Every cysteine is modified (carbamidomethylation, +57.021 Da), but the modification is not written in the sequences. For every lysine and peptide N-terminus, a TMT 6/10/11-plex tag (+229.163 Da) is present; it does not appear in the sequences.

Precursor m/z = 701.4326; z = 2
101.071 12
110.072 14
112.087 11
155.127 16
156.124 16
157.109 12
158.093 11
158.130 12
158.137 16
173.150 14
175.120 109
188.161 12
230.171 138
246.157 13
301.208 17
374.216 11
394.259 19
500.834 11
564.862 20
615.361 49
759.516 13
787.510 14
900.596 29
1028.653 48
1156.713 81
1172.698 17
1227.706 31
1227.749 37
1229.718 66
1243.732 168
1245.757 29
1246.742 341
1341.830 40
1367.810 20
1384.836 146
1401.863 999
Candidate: AKELQQAR
Reliability: 99%
Chemical formula: C55[13C]8H110N16[15N]2O17
Monoisotopic mass: 1400.8505 Da
Explained intensity: 61%
Bond coverage: 6 of 7
Protein: Coatomer subunit delta (ARCN1, P48444)
Location: 163-170
Precursor neutral mass: 1400.851 Da
Residues whose order the peaks leave open: K2-E3
Peak labels:
101.071 12 Imm-Q
110.072 14 n/a
112.087 11 Imm-R-NH3
155.127 16 n/a
156.124 16 n/a
157.109 12 y1-H2O+
158.093 11 y1-NH3+
158.130 12 n/a
158.137 16 n/a
173.150 14 n/a
175.120 109 y1+
188.161 12 n/a
230.171 138 cleaved tag
246.157 13 y2+
301.208 17 b1+
374.216 11 y3+
394.259 19 n/a
500.834 11 n/a
564.862 20 n/a
615.361 49 y5+
759.516 13 a3+
787.510 14 b3+
900.596 29 b4+
1028.653 48 b5+
1156.713 81 b6+
1172.698 17 n/a
1227.706 31 n/a
1227.749 37 b7+
1229.718 66 n/a
1243.732 168 n/a
1245.757 29 n/a
1246.742 341 n/a
1341.830 40 n/a
1367.810 20 n/a
1384.836 146 n/a
1401.863 999 precursor+

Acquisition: The sample under study is from Homo sapiens. Experimental condition: strain: iPSC line with NKX2-1 GFP and SFTPC tdTomato reporters; material: iPSC-derived alveolar epithelial type 2 cells; genotype: doxycycline-inducible KRAS G12D in AAVS1; extract: whole proteome; tmt mix: doxycycline vs vehicle. Digestion of the proteins employed trypsin. Instrument for these spectra: Q Exactive HF-X. Fragment m/z values are singly charged equivalents where a charge could be assigned, and as recorded otherwise.